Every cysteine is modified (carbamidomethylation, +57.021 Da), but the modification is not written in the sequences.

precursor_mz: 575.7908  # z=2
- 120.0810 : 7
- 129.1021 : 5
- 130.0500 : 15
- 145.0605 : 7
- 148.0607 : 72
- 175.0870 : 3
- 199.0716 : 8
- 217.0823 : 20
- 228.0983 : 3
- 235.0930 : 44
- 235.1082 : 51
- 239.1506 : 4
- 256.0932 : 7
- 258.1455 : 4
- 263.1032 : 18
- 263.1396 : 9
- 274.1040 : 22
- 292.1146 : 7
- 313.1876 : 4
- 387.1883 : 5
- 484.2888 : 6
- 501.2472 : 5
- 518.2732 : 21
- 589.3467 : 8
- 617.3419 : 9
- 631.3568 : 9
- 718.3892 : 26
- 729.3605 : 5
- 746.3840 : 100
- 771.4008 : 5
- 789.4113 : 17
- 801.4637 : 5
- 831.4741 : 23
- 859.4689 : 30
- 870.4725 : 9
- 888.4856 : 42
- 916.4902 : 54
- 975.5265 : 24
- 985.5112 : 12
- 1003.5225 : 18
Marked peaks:
m/z 148.0607: y1
m/z 235.0930: y2
m/z 292.1146: y3
m/z 789.4113: y7
m/z 888.4856: y8
m/z 263.1032: b2
m/z 518.2732: b4
m/z 617.3419: b5
m/z 746.3840: b6
m/z 859.4689: b7
m/z 916.4902: b8
m/z 1003.5225: b9
m/z 130.0500: y1-H2O
m/z 217.0823: y2-H2O
m/z 274.1040: y3-H2O
m/z 387.1883: y4-H2O
m/z 771.4008: y7-H2O
m/z 870.4725: y8-H2O
m/z 501.2472: b4-NH3
m/z 729.3605: b6-NH3
m/z 985.5112: b9-H2O
m/z 235.1082: a2
m/z 589.3467: a5
m/z 718.3892: a6
m/z 831.4741: a7
m/z 975.5265: a9
m/z 145.0605: internal GS
m/z 258.1455: internal LGS
m/z 484.2888: internal VRVE
m/z 120.0810: imm(F)
Top hit: DFVRVELGSE (confidence 0.99)
Modified residues: none; Monoisotopic mass: 1149.5666 Da; Error: +0.4 ppm; Intensity explained: 92%; Cleavages seen: 8 of 9; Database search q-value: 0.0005; Protein match: Elongation factor Ts, mitochondrial (tsfm-1, Q20819); Protein's organism: Caenorhabditis elegans; Measured neutral mass: 1149.567 Da; Order not shown by the fragments: D1-F2

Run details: Sample species: Caenorhabditis elegans. Sample conditions: strain: syp-4::ha(ie29); gfp::cosa-1(meIs8); genotype: HA-tagged SYP-4, GFP-tagged COSA-1; material: meiotic nuclei from germline; time: young adult (48 hours after L1); medium: peptone-enriched nematode growth medium with E. coli OP50; treatment: bait: anti-HA antibody (SYP-4::HA); extract: anti-HA immunoprecipitation, in-gel digestion. Digested with chymotrypsin.